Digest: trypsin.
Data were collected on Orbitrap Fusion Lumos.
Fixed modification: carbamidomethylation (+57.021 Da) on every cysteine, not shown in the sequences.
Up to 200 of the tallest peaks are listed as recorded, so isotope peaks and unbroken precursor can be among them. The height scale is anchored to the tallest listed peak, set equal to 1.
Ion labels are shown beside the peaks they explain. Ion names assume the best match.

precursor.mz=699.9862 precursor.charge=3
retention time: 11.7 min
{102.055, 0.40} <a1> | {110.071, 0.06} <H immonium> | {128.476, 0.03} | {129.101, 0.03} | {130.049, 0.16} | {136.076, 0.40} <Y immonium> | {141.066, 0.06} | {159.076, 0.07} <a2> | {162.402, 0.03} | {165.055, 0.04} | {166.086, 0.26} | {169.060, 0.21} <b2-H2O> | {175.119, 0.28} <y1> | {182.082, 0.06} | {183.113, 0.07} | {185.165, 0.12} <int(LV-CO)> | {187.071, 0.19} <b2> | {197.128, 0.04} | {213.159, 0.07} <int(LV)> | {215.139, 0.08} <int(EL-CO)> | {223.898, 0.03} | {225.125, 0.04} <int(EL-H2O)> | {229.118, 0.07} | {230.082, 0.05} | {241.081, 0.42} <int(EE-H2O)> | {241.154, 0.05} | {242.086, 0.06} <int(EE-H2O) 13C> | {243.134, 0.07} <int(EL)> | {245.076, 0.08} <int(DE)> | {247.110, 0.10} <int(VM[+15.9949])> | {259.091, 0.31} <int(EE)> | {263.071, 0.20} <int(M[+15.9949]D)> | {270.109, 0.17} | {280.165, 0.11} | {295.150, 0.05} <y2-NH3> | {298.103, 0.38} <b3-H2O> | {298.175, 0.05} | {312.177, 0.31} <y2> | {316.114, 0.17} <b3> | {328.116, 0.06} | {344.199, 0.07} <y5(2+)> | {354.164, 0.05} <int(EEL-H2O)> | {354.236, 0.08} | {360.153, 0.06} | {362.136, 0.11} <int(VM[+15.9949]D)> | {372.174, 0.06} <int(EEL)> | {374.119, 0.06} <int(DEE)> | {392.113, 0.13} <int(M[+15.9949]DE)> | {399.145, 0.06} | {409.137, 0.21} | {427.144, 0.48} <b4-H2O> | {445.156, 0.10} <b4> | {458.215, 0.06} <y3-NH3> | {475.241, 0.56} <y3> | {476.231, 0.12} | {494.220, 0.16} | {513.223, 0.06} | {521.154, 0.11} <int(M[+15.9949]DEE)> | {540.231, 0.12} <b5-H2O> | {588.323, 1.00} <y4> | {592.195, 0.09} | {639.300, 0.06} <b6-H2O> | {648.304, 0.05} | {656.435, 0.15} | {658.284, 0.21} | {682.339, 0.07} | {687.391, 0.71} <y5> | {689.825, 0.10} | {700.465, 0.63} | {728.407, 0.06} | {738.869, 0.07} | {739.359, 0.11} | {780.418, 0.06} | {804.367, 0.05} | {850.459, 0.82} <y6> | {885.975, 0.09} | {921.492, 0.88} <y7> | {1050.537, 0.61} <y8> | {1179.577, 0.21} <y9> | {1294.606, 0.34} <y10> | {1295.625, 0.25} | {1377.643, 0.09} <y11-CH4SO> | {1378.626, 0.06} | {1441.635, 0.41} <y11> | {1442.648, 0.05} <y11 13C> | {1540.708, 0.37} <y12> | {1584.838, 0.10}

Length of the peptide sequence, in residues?
It has 17 residues.

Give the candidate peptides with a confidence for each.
{"EGEELVM[+15.9949]DEEAYVLYHR": "near certain"}

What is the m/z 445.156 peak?
m/z 445.156 is due to b4, that is, the first 4 residues (EGEE), charge 1+.

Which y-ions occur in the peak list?
y1, y2, y3, y4, y5, y6, y7, y8, y9, y10, y11 and y12.

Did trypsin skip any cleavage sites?
No missed sites.

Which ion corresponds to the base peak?
The peak at m/z 588.323 belongs to y4, i.e. the last 4 residues (LYHR), charge 1+.